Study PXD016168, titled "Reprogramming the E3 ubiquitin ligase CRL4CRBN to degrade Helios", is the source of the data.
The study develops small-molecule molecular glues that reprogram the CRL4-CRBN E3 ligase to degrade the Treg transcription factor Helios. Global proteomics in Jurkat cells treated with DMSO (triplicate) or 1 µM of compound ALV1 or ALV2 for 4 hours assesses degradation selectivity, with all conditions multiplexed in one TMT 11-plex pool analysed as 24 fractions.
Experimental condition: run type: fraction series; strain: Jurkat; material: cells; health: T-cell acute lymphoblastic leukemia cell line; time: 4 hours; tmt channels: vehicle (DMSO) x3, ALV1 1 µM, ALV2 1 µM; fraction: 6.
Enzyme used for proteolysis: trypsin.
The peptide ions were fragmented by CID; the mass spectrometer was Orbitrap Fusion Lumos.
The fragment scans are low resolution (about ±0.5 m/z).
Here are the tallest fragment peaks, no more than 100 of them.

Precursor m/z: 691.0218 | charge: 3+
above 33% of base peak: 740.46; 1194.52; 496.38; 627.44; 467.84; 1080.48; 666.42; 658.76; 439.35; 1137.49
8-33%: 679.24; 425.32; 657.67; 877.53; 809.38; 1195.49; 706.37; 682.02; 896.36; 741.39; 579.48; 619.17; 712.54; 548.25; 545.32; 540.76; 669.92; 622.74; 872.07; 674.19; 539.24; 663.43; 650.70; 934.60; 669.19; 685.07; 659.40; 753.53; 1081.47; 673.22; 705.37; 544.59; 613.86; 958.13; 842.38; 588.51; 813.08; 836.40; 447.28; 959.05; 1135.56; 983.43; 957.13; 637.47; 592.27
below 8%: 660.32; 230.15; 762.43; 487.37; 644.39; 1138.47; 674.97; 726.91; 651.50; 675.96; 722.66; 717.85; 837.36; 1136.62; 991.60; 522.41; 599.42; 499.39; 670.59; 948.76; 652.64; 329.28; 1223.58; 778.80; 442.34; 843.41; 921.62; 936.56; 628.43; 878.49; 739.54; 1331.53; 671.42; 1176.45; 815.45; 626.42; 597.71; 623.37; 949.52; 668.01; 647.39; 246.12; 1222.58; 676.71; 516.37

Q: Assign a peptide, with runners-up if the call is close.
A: [TMT6plex]-VLGQLHGGPSSCSATGTNR
Conf.: high
Runners-up: nothing close

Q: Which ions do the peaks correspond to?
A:
* 740.46 = b5
* 1194.52 = y13
* 496.38 = b8(2+)
* 627.44 = b4
* 467.84 = b7(2+)
* 1080.48 = y11
* 666.42 = y14(2+)
* 439.35 = b6(2+)
* 1137.49 = y12
* 877.53 = b6
* 809.38 = y8
* 1195.49 = y13 isotope
* 706.37 = y7
* 896.36 = y9
* 741.39 = b5 isotope
* 579.48 = b10-H2O(2+)
* 619.17 = y6
* 712.54 = a5
* 548.25 = y5
* 545.32 = b9(2+)
* 540.76 = y11(2+)
* 872.07 = y18(2+)
* 934.60 = b7
* 685.07 = p-H2O(3+)
* 753.53 = b14-H2O(2+)
* 1081.47 = y11 isotope
* 588.51 = b10(2+)
* 813.08 = b15(2+)
* 447.28 = y4
* 983.43 = y10
* 762.43 = b14(2+)
* 1138.47 = y12 isotope
* 726.91 = b13(2+)
* 991.60 = b8
* 599.42 = a4
* 499.39 = b3
* 329.28 = b1
* 442.34 = b2
* 628.43 = b4 isotope
* 878.49 = b6 isotope
* 1331.53 = y14
* 815.45 = y17(2+)
* 597.71 = y13(2+)